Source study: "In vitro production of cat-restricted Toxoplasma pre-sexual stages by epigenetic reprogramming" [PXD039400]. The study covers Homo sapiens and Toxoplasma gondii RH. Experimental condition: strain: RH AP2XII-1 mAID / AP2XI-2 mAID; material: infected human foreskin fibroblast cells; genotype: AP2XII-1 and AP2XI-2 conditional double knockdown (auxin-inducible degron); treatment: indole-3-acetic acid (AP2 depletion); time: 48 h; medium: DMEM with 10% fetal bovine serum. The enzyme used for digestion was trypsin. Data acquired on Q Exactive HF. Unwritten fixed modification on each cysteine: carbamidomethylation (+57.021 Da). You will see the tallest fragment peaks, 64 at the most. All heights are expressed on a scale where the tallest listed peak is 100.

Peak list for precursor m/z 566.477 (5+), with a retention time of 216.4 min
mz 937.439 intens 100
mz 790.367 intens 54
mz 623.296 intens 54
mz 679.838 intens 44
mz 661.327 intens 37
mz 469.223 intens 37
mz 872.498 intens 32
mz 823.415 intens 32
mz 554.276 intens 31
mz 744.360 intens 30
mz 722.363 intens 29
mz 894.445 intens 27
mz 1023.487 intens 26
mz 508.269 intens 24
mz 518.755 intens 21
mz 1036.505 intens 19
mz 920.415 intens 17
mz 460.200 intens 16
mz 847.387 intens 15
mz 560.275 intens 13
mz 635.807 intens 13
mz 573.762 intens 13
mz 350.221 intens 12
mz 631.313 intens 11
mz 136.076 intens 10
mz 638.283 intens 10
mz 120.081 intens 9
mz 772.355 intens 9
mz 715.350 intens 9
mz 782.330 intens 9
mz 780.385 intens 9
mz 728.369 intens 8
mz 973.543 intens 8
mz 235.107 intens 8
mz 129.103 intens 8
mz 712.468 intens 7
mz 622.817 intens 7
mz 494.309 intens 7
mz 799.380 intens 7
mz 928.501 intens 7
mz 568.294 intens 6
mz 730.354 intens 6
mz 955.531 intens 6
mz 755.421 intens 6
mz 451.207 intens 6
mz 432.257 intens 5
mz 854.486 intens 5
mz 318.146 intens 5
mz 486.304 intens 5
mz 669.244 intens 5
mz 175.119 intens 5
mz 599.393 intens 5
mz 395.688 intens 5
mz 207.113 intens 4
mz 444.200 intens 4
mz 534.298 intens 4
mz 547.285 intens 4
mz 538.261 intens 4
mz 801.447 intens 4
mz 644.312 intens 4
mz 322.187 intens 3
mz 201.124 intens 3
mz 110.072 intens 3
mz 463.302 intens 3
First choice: LVHLSEAEHDLNEAYAVFENDKER
Match probability: 0.99
Matched intensity: 53%
Bond coverage: 14 of 23
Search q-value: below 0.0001
Source protein: Dynamin-like protein, putative (BN1205_058930, B9Q341)
Position in protein: 102-125
Peak assignments:
imm H: 110.072
imm F: 120.081
imm Y: 136.076
y1: 175.119
int LS: 201.124
int AY-CO: 207.113
int AY: 235.107
b3: 350.221
y6^2: 395.688
y3: 432.257
b4: 463.302
y7^2: 469.223
y8^2: 518.755
y4: 547.285
y9^2: 554.276
b11^2: 622.817
b17^3: 631.313
y10^2: 635.807
y5: 661.327
b12^2: 679.838
b13^2: 744.360
y6-H2O: 772.355
y6: 790.367
y7-NH3: 920.415
y7: 937.439
y8: 1036.505